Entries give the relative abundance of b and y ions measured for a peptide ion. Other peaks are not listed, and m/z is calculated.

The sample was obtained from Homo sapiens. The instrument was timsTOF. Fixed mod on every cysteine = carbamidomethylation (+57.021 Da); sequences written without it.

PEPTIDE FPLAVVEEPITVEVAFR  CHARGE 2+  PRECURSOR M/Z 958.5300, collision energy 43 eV
322.187[440] (y2),358.213[1000] (b3),393.224[286] (y3),429.250[696] (b4),492.293[322] (y4),528.318[1000] (b5),621.336[518] (y5),627.386[310] (b6)
720.404[322] (y6),756.429[387] (b7),821.452[339] (y7),885.472[619] (b8),934.536[220] (y8),1031.588[399] (y9),1095.609[393] (b10),1160.631[298] (y10)
1196.656[345] (b11),1289.674[303] (y11),1295.725[357] (b12),1388.742[208] (y12),1487.810[238] (y13),1558.848[345] (y14),1671.932[149] (y15)

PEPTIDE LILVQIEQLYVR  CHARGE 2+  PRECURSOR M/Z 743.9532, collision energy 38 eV
227.175[420] (b2),274.187[73] (y2),340.259[1000] (b3),437.251[123] (y3),439.328[341] (b4),550.335[423] (y4),567.386[284] (b5),678.393[417] (y5)
680.471[79] (b6),807.436[529] (y6),809.513[73] (b7),920.520[503] (y7),937.572[59] (b8),1048.579[633] (y8),1050.656[82] (b9),1147.647[312] (y9)
1213.719[51] (b10),1260.731[215] (y10),1373.815[48] (y11)

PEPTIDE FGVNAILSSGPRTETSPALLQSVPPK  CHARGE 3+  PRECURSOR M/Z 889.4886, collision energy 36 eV
341.218[167] (y3),600.330[225] (b12^2),602.330[121] (b6),650.854[86] (b13^2),715.375[172] (b14^2),715.414[151] (b7),809.415[91] (b16^2),889.478[329] (b9)
889.494[267] (y17^2),976.526[165] (y19^2),1033.068[181] (y20^2),1043.552[160] (b11),1070.573[144] (b21^2),1163.624[1000] (b23^2)

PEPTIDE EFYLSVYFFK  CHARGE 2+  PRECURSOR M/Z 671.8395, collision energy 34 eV
441.250[634] (y3),553.266[659] (b4),604.313[561] (y4),703.381[585] (y5),790.413[585] (y6),903.497[1000] (y7),1066.561[305] (y8)

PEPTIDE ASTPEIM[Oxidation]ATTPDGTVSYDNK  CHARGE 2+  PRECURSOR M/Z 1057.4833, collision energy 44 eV
376.183[812] (y3),599.304[1000] (b6),626.278[438] (y5),1019.471[760] (b10),1095.495[490] (y10),1196.543[750] (y11),1488.689[698] (b15)

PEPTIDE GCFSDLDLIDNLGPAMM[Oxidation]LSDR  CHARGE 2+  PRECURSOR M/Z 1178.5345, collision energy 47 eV
377.178[1000] (y3),680.271[964] (b6),795.298[330] (b7),908.382[500] (b8),936.428[295] (y8),993.449[982] (y9),1021.466[661] (b9),1250.536[536] (b11)
1335.603[322] (y12),1363.620[884] (b12)

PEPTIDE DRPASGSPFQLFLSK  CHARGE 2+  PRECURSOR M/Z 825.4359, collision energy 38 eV
234.145[278] (y2),272.135[604] (b2),347.229[319] (y3),440.225[833] (b4),494.297[694] (y4),527.257[1000] (b5),607.381[215] (y5),671.311[549] (b7)
882.508[306] (y7),915.432[278] (b9),1043.490[444] (b10),1066.593[389] (y9),1156.575[375] (b11),1303.643[493] (b12),1416.727[465] (b13)

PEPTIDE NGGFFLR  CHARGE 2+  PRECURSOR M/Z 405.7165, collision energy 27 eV
229.093[550] (b3),288.203[809] (y2),376.162[450] (b4),435.271[313] (y3),639.361[687] (y5),696.383[1000] (y6)

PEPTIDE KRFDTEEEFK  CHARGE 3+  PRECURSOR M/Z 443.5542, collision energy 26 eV
274.153[446] (b4^2),285.203[277] (b2),294.181[1000] (y2),341.158[693] (y5^2),389.198[757] (b6^2),391.682[653] (y6^2),423.224[371] (y3),432.272[490] (b3)
453.719[782] (b7^2),518.241[564] (b8^2),547.299[718] (b4),552.266[817] (y4),591.775[653] (b9^2),600.780[614] (y9^2),648.346[361] (b5),681.309[198] (y5)
777.389[163] (b6),782.357[228] (y6),897.384[193] (y7),906.432[307] (b7),1035.474[257] (b8)

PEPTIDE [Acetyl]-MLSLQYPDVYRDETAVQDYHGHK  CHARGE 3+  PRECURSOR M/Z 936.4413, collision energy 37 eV
374.174[846] (b3),487.258[886] (b4),492.238[886] (y8^2),615.317[390] (b5),778.366[374] (y13^2),778.380[756] (b6),859.898[715] (y14^2),966.945[829] (y16^2)
1015.472[423] (y17^2),1054.506[333] (y9),1097.003[585] (y18^2),1155.554[374] (y10),1161.033[1000] (y19^2),1234.065[902] (b20^2),1261.091[374] (y21^2),1262.576[528] (b21^2)

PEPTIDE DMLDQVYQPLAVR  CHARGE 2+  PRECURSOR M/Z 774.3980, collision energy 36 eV
247.075[725] (b2),274.187[150] (y2),345.224[356] (y3),360.159[202] (b3),458.309[520] (y4),475.186[365] (b4),555.361[1000] (y5),603.244[386] (b5)
683.420[412] (y6),702.313[648] (b6),846.483[412] (y7),865.376[369] (b7),945.552[566] (y8),993.435[429] (b8),1073.610[386] (y9),1090.487[206] (b9)
1188.637[631] (y10),1203.571[258] (b10),1373.677[142] (b12)

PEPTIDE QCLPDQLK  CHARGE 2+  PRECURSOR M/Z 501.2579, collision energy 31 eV
260.197[546] (y2),289.096[296] (b2),388.255[267] (y3),402.181[255] (b3),499.233[165] (b4),503.282[258] (y4),600.335[1000] (y5),614.260[119] (b5)
713.419[513] (y6),855.403[157] (b7),873.450[196] (y7)

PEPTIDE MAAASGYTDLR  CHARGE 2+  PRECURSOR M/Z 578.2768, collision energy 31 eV
274.122[40] (b3),288.203[219] (y2),504.278[1000] (y4),652.276[25] (b7),724.362[29] (y6),753.324[25] (b8),811.394[55] (y7),868.351[22] (b9)

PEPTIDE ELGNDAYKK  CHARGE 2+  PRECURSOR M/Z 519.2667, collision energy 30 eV
275.208[255] (y2),414.198[167] (b4),438.271[313] (y3),509.308[211] (y4),529.225[255] (b5),624.335[833] (y5),738.378[150] (y6),763.326[350] (b7)
795.400[1000] (y7),891.421[163] (b8),908.484[160] (y8)